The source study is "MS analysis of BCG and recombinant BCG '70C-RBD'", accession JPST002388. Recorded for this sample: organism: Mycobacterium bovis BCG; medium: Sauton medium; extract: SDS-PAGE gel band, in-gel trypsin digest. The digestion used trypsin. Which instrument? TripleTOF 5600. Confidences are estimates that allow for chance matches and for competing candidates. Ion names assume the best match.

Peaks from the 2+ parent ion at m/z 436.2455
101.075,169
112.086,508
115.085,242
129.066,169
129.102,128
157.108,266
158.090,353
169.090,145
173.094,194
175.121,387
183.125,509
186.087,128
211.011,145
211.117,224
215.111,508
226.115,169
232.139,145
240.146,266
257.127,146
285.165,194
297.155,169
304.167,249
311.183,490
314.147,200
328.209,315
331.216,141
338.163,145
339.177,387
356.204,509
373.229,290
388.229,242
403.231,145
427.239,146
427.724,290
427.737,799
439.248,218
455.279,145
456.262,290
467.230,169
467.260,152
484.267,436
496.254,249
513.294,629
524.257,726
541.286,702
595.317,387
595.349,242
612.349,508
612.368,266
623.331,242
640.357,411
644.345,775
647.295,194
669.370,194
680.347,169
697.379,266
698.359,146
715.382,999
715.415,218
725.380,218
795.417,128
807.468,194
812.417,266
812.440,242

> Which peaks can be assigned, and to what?
y1 (175.121); y2 (232.139); y3 (331.216); y4 (388.229); y7 (644.345); y8 (715.382); b3 (285.165); b4 (356.204); b5 (484.267); b6 (541.286); b7 (640.357); b8 (697.379); y1-H2O (157.108); y1-NH3 (158.090); y2-NH3 (215.111); y8-NH3 (698.359); b2-NH3 (211.117); b4-NH3 (339.177); b5-NH3 (467.230); b6-NH3 (524.257); b7-NH3 (623.331); b8-NH3 (680.347); a4 (328.209); a5 (456.262); a6 (513.294); a7 (612.349); a8 (669.370); p-H2O 2+ (427.239); p-NH3 2+ (427.737); internal AG (129.066); internal QG (186.087); internal GAQ (257.127); internal GAQG (314.147); imm. R-NH3 (112.086)

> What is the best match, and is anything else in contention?
RAGAQGVGR (confident, 99%)

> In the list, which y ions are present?
y1, y2, y3, y4, y7 and y8.

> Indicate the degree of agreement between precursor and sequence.
Error in ppm: -2.2 (calculated m/z 436.2465).